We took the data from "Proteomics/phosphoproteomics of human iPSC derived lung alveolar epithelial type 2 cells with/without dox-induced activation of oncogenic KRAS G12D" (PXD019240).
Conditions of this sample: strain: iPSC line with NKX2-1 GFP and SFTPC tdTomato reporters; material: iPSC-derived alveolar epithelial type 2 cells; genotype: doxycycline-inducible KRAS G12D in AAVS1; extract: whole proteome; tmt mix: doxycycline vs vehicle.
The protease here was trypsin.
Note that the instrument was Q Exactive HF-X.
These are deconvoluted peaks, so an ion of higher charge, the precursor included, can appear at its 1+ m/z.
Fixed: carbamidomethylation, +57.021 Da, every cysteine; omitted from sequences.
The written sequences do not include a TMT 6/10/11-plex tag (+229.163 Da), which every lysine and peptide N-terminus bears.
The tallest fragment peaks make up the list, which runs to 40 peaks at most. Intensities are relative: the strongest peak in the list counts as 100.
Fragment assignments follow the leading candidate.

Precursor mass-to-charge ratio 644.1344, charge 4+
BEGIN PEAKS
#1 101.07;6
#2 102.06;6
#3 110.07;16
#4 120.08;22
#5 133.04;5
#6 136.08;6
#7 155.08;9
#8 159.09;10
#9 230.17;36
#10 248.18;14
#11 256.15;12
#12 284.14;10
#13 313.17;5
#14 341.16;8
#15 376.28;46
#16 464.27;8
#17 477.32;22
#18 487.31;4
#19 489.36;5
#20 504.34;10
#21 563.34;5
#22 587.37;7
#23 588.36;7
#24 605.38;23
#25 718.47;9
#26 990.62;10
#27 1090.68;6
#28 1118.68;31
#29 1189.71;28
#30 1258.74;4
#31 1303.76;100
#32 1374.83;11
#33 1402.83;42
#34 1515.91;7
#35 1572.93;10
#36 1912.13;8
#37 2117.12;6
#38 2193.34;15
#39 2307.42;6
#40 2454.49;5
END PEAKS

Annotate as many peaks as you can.
imm Q	101.07
imm F	120.08
int(GP)	155.08
imm W	159.09
intact tag	230.17
int(PW-CO)	256.15
int(PW)	284.14
int(GPW)	341.16
y1	376.28
y2	477.32
y3-H2O	587.37
y3-NH3	588.36
y3	605.38
y4	718.47
b5	990.62
a6	1090.68
b6	1118.68
b7	1189.71
b8	1303.76
a9	1374.83
b9	1402.83
b10	1515.91
b11	1572.93

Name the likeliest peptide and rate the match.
{"KQFGAQANVIGPWIQTK": "99%"}

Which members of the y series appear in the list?
y1, y2, y3 and y4.

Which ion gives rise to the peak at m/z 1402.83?
The peak at m/z 1402.83 is b9: the first 9 residues (KQFGAQANV), charge 1+.

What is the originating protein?
Alpha-actinin-1 (ACTN1, P12814), residues 633 to 649.

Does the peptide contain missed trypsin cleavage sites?
Missed cleavage count: 1; located after K1.